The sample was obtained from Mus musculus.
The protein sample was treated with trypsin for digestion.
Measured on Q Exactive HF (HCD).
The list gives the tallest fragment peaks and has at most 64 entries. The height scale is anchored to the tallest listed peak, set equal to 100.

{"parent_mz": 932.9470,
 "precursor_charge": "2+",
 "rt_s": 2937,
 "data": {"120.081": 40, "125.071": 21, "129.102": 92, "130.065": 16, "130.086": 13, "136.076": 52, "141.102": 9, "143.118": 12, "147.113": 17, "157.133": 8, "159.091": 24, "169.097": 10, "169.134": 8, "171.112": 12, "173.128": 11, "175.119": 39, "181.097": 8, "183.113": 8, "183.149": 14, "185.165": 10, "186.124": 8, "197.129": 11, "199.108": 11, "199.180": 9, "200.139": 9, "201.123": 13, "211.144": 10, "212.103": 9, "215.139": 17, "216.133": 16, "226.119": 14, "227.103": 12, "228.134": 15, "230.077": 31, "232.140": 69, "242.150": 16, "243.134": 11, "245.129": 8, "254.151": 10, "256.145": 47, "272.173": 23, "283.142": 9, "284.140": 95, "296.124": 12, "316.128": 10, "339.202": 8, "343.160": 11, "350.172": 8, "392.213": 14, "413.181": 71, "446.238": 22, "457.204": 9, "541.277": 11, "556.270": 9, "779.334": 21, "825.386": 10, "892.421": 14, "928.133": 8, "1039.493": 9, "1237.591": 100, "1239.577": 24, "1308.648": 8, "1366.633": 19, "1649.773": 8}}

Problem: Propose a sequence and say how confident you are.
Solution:
1) SKPWEPTFLSMDVDGR	98%

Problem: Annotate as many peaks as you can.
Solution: 120.081 is Imm-F, 159.091 is Imm-W, 175.119 is y1, 199.108 is b2-NH3, 216.133 is b2, 232.140 is y2, 413.181 is internal-PWE, 446.238 is y4, 541.277 is internal-KPWE, 779.334 is y7, 825.386 is y14 2+, 892.421 is y8, 1039.493 is y9, 1237.591 is y11, 1366.633 is y12, 1649.773 is y14

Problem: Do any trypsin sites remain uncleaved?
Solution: No missed cleavages.

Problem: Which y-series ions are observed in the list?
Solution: y1, y2, y4, y7, y8, y9, y11, y12 and y14.

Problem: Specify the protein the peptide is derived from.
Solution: Kynurenine/alpha-aminoadipate aminotransferase, mitochondrial (Aadat, Q9WVM8), residues 239 to 254.

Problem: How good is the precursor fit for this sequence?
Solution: The m/z calculates to 932.9485, so the error is -1.7 ppm.